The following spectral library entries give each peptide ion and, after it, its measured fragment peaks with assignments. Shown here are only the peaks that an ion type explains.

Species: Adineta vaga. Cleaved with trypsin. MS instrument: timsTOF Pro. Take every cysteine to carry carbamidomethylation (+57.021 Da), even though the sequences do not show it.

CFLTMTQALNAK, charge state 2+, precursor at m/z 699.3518
228.135 = 3.7 [int LN]
280.113 = 75.1 [a2]
308.106 = 44.0 [b2]
332.192 = 19.4 [y3]
344.200 = 4.2 [int FLT-H2O]
362.209 = 3.8 [int FLT]
421.194 = 35.6 [b3]
428.249 = 5.0 [y4-NH3]
445.279 = 22.7 [y4]
480.257 = 7.7 [y9-H2O²⁺]
494.242 = 7.3 [a4]
499.289 = 4.9 [y5-NH3]
504.229 = 13.6 [b4-H2O]
516.316 = 27.2 [y5]
522.238 = 23.7 [b4]
627.348 = 10.9 [y6-NH3]
635.271 = 6.8 [b5-H2O]
644.373 = 34.3 [y6]
690.344 = 15.9 [precursor-H2O²⁺]
727.411 = 3.6 [y7-H2O]
728.398 = 5.5 [y7-NH3]
745.420 = 73.9 [y7]
754.335 = 4.5 [b6]
859.430 = 4.3 [y8-NH3]
876.465 = 53.6 [y8]
935.412 = 3.8 [b8-H2O]
959.493 = 7.6 [y9-H2O]
960.499 = 8.4 [y9-NH3]
977.510 = 100.0 [y9]
1090.594 = 49.8 [y10]
Confidence: very high

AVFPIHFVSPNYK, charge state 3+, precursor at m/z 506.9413
310.178 = 9.4 [y2]
318.186 = 13.0 [b3]
348.203 = 27.8 [int PIH]
398.222 = 7.8 [int IHF]
407.199 = 7.8 [y3-NH3]
424.221 = 11.2 [y3]
495.271 = 25.7 [int FPIH]
496.255 = 63.1 [y8²⁺]
521.273 = 41.7 [y4]
552.799 = 30.9 [y9²⁺]
594.343 = 9.7 [int PIHFV]
601.320 = 76.3 [y10²⁺]
608.303 = 83.9 [y5]
666.352 = 16.9 [y11-NH3²⁺]
674.858 = 60.0 [y11²⁺]
681.376 = 13.9 [int PIHFVS]
707.372 = 44.4 [y6]
836.443 = 7.9 [y7-H2O]
854.447 = 100.0 [y7]
991.503 = 10.0 [y8]
Confidence: very high

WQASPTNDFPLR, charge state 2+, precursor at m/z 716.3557
298.119 = 15.9 [b2-NH3]
315.147 = 20.8 [b2]
360.157 = 10.5 [int DFP]
368.230 = 5.4 [y3-NH3]
369.154 = 4.6 [b3-NH3]
385.257 = 16.3 [y3]
386.181 = 18.3 [b3]
455.201 = 3.7 [b4-H2O]
473.219 = 8.2 [b4]
532.326 = 25.7 [y4]
614.810 = 8.3 [y11-NH3²⁺]
647.352 = 20.7 [y5]
672.301 = 4.3 [int PTNDFP]
707.839 = 12.3 [precursor-NH3²⁺]
761.399 = 19.0 [y6]
862.445 = 18.2 [y7]
959.494 = 100.0 [y8]
1029.510 = 4.2 [y9-NH3]
1046.528 = 31.1 [y9]
1117.564 = 86.6 [y10]
1228.600 = 4.5 [y11-NH3]
1229.611 = 4.6 [y11-NH3 iso1]
1245.616 = 5.1 [y11]
Confidence: very high

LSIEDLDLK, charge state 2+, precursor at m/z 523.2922
260.197 = 14.4 [y2]
296.203 = 3.0 [b3-H2O]
340.152 = 5.0 [int IED-H2O]
342.201 = 3.2 [int LDL]
344.146 = 10.8 [int DLD]
358.160 = 10.2 [int IED]
375.224 = 16.3 [y3]
423.233 = 2.2 [y7²⁺]
443.254 = 4.1 [b4]
445.194 = 10.6 [int SIED]
457.230 = 2.2 [int DLDL]
470.299 = 2.5 [y4-H2O]
473.189 = 17.8 [int EDLD]
488.311 = 25.9 [y4]
530.286 = 2.3 [a5]
540.265 = 6.8 [b5-H2O]
558.282 = 11.1 [b5]
603.336 = 38.7 [y5]
671.363 = 1.3 [b6]
714.369 = 11.8 [y6-H2O]
732.377 = 100.0 [y6]
786.381 = 2.7 [b7]
827.447 = 3.1 [y7-H2O]
845.460 = 69.0 [y7]
914.483 = 11.4 [y8-H2O]
932.494 = 92.6 [y8]
Confidence: very high

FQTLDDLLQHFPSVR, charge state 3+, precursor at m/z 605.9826
248.142 = 8.2 [a2]
276.134 = 24.9 [b2]
342.201 = 4.1 [int DLL]
344.144 = 3.9 [int LDD]
359.174 = 4.3 [b3-H2O]
426.729 = 4.0 [y7-H2O²⁺]
441.248 = 5.5 [y4-NH3]
458.272 = 48.6 [y4]
548.814 = 10.2 [y9²⁺]
599.982 = 9.2 [precursor-H2O³⁺]
600.306 = 4.7 [precursor-NH3³⁺]
655.329 = 4.5 [y11-NH3²⁺]
663.843 = 36.9 [y11²⁺]
720.313 = 8.1 [b6]
720.387 = 27.7 [y12²⁺]
720.889 = 35.1 [y12²⁺ iso1]
742.398 = 49.6 [y6]
761.912 = 6.4 [y13-H2O²⁺]
770.908 = 59.1 [y13²⁺]
771.413 = 100.0 [y13²⁺ iso1]
815.388 = 5.4 [b7-H2O]
826.426 = 28.2 [y14-NH3²⁺]
834.939 = 6.0 [y14²⁺]
853.433 = 10.1 [y7-NH3]
870.459 = 36.7 [y7]
983.538 = 8.0 [y8]
1211.660 = 4.0 [y10]
1212.654 = 4.0 [y10 iso1]
Confidence: very high